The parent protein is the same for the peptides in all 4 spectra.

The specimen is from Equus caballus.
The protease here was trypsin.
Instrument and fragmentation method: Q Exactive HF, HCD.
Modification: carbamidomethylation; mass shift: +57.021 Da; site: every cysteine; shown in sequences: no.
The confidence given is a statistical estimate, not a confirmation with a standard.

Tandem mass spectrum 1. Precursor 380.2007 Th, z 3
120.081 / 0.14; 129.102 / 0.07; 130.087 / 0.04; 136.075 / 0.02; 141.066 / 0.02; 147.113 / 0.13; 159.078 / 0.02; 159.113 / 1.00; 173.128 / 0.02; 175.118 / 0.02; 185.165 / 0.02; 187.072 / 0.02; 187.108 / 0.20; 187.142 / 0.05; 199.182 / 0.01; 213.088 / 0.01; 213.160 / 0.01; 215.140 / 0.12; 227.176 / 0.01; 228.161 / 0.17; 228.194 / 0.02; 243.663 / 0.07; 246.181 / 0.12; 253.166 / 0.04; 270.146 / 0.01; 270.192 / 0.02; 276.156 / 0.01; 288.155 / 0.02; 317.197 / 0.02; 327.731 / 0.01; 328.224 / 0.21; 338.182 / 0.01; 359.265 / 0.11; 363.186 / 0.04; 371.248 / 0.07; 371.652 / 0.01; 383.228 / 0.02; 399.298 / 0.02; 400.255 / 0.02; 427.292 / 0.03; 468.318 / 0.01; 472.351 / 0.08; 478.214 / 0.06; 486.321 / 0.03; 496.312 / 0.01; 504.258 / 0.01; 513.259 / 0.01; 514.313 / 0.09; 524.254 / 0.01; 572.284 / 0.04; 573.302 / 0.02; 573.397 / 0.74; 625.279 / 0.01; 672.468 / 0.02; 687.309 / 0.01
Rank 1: IRPFFDSEK
Probability: 99%
Interpreted peaks:
y1: 147.113
y2: 276.156
y3: 363.186
y4: 478.214
y5: 625.279
y8^2: 513.259
b2: 270.192
b4: 514.313
y1-H2O: 129.102
y1-NH3: 130.087
b2-NH3: 253.166
b3-H2O^2: 175.118
a4: 486.321
imm F: 120.081

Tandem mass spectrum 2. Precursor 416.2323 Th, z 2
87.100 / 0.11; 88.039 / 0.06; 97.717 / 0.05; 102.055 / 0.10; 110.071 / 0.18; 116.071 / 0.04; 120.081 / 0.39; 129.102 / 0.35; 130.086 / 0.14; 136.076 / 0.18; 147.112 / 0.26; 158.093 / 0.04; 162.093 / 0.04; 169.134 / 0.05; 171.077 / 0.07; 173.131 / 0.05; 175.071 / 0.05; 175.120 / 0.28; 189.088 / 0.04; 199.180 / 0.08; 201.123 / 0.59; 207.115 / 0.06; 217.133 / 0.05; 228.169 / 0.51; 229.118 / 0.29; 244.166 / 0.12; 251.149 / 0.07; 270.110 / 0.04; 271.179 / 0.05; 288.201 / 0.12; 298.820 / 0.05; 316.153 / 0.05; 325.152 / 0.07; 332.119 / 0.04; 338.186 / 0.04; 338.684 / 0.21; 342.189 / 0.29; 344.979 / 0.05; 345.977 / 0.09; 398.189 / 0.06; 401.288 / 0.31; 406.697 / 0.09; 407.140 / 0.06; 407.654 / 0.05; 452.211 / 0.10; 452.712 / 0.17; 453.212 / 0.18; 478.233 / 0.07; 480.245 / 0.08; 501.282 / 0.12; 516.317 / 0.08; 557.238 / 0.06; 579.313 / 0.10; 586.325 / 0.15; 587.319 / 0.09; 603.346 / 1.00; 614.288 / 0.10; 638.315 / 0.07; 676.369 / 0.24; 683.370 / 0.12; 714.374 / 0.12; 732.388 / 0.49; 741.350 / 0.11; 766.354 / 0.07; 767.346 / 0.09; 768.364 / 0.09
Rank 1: VESDILR
Probability: 99%
Interpreted peaks:
y1: 175.120
y2: 288.201
y3: 401.288
y4: 516.317
y5: 603.346
y6: 732.388
b2: 229.118
b3: 316.153
y1-NH3: 158.093
y2-NH3: 271.179
y5-NH3: 586.325
y6-H2O: 714.374
a2: 201.123
imm D: 88.039
imm E: 102.055

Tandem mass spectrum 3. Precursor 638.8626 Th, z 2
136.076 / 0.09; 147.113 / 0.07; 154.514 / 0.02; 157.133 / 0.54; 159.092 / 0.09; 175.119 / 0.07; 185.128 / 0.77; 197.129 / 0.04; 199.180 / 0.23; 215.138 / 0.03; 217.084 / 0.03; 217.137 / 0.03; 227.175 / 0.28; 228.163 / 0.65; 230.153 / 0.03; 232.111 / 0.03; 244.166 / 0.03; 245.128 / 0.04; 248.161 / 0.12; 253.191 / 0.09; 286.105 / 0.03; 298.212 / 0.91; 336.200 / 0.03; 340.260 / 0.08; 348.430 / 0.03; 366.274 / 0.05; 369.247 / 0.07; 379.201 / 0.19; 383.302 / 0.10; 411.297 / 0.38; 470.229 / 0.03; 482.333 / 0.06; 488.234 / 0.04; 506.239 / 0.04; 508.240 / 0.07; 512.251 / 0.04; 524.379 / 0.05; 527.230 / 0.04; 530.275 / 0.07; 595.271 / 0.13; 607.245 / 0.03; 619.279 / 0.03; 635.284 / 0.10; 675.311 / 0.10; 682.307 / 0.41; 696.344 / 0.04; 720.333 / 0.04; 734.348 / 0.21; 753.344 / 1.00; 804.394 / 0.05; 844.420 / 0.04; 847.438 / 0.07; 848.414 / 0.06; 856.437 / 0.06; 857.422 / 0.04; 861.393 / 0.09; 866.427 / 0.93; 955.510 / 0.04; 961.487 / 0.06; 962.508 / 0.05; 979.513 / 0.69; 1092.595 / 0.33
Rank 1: AIILLASSEMTK
Probability: 99%
Interpreted peaks:
y1: 147.113
y2: 248.161
y3: 379.201
y4: 508.240
y5: 595.271
y6: 682.307
y7: 753.344
y8: 866.427
y9: 979.513
y10: 1092.595
b2: 185.128
b3: 298.212
b4: 411.297
b5: 524.379
y2-H2O: 230.153
y8-H2O: 848.414
a2: 157.133
a4: 383.302
int(II-CO): 199.180
int(SE): 217.084
int(II): 227.175
int(IIL): 340.260
Likely also present: EGMNIVEAMER [z=2] - y1 175.119, y4 506.239, y5 635.284, y6 734.348, y7 847.438

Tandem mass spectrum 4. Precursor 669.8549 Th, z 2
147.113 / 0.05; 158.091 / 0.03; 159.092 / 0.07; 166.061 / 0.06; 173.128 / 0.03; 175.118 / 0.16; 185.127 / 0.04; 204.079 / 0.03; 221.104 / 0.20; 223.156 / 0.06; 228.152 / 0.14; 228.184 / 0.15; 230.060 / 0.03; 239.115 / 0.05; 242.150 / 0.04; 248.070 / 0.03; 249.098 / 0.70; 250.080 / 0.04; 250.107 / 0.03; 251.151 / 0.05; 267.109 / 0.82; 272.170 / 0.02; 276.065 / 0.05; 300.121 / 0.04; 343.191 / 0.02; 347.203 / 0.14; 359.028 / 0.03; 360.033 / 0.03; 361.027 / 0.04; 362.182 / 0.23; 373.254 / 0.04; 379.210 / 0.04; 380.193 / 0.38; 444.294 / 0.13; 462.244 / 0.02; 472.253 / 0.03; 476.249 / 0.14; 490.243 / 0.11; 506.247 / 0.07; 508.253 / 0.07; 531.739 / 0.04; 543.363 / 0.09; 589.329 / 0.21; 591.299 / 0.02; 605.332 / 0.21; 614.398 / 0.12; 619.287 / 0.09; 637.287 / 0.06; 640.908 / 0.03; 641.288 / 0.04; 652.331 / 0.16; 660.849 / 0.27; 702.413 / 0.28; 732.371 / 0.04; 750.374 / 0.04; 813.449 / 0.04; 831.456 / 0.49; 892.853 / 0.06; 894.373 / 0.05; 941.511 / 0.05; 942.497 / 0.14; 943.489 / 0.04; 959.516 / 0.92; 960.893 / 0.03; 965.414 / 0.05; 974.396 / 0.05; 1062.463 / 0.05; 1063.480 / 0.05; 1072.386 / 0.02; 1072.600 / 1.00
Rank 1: EHLQELLETAR
Probability: 99%
Interpreted peaks:
y1: 175.118
y3: 347.203
y4: 476.249
y5: 589.329
y6: 702.413
y7: 831.456
y8: 959.516
y9: 1072.600
y10^2: 605.332
b2: 267.109
b3: 380.193
b4: 508.253
b5: 637.287
b6: 750.374
y1-NH3: 158.091
y7-H2O: 813.449
y8-H2O: 941.511
b2-H2O: 249.098
b3-H2O: 362.182
b4-H2O: 490.243
b5-H2O: 619.287
b6-H2O: 732.371
a2: 239.115
prec-H2O^2: 660.849
int(HL-CO): 223.156
int(LQ): 242.150
int(HL): 251.151
int(HLQ): 379.210

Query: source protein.
Maestro heat like repeat family member 1 (MROH1, A0A9L0QY36).